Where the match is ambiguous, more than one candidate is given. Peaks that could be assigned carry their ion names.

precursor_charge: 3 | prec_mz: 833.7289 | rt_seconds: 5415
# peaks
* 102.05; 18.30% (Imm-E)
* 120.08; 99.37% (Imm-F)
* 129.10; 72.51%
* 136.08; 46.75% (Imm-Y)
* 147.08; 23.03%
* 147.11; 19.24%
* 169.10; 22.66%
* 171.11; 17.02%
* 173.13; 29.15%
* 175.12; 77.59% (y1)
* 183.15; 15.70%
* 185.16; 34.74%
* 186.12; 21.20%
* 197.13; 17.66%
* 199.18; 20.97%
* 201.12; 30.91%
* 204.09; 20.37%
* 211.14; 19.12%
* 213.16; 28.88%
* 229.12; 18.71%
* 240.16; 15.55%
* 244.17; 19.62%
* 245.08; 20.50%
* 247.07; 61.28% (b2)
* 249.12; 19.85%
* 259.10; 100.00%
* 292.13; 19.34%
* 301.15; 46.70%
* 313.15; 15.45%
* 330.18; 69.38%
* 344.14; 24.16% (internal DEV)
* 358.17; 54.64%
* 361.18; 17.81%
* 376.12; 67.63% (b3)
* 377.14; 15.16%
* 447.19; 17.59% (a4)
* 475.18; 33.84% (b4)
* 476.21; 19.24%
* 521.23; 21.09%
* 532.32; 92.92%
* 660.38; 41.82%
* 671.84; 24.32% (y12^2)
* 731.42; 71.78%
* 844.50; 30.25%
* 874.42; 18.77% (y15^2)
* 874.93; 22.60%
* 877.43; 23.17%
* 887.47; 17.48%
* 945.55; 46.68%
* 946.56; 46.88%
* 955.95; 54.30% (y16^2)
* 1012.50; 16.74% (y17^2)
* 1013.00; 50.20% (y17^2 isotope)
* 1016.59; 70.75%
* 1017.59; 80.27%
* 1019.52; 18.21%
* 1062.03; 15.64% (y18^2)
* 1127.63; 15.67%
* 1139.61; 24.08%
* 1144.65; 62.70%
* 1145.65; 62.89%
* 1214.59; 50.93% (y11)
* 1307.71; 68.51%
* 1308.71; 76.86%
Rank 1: MDEVIYEEFKGTGNMELHLSR at M+1
How sure: highly likely, 90%
Molecular formula: C108H168N28O36S2
Backbone bonds with an ion: 8 of 20
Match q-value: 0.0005
Precursor neutral mass: 2498.165 Da (M+1 peak)

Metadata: Protease used: trypsin. The measurements were made on Q Exactive HF.